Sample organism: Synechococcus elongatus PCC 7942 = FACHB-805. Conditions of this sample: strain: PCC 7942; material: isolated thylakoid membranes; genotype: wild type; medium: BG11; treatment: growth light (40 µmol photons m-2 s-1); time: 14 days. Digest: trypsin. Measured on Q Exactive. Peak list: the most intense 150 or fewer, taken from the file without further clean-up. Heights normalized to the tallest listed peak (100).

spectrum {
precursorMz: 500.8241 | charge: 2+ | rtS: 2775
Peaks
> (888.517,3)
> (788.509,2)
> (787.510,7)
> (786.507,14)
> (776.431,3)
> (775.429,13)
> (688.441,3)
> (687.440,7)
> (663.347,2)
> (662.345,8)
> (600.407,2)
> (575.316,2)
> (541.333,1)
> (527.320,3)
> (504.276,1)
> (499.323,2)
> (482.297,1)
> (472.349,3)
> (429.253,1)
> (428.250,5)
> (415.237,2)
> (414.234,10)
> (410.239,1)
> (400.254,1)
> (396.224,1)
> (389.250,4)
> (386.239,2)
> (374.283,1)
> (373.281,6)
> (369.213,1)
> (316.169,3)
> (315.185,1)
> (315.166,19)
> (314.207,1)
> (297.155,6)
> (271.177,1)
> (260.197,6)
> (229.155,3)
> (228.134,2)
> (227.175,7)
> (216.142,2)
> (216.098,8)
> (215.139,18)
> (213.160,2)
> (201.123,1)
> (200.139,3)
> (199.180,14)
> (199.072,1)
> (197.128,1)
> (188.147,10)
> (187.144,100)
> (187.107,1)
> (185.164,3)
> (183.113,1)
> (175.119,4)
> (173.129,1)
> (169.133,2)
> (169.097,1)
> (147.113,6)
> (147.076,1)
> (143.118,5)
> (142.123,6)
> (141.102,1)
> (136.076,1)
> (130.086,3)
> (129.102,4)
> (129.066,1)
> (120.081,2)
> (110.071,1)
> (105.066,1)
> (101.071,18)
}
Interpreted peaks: 101.071 (imm(Q)), 129.102 (y1-H2O), 130.086 (y1-NH3), 147.113 (y1), 169.097 (internal VS-H2O), 185.164 (internal IV-CO), 187.107 (internal VS), 187.144 (a2), 188.147 (a2 13C), 197.128 (b2-H2O), 199.180 (internal IL-CO), 200.139 (internal QV-CO), 213.160 (internal IV), 215.139 (b2), 216.098 (internal SQ), 216.142 (b2 13C), 227.175 (internal IL), 228.134 (internal QV), 260.197 (y2), 297.155 (internal VSQ-H2O), 314.207 (b3), 315.166 (internal VSQ), 316.169 (internal VSQ 13C), 373.281 (y3), 374.283 (y3 13C), 414.234 (internal VSQV), 415.237 (internal VSQV 13C), 428.250 (internal IVSQ), 429.253 (internal IVSQ 13C), 472.349 (y4), 600.407 (y5), 687.440 (y6), 688.441 (y6 13C), 786.507 (y7), 787.510 (y7 13C), 788.509 (y7 13C2)
Call: TIVSQVILK
Estimated probability: 99%
Modifications: none | Calculated monoisotopic mass: 999.6328 Da | Mass error: +0.8 ppm | Explained intensity: 78% | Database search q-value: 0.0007 | Organism: Synechococcus sp. | Residues whose order the peaks leave open: T1-I2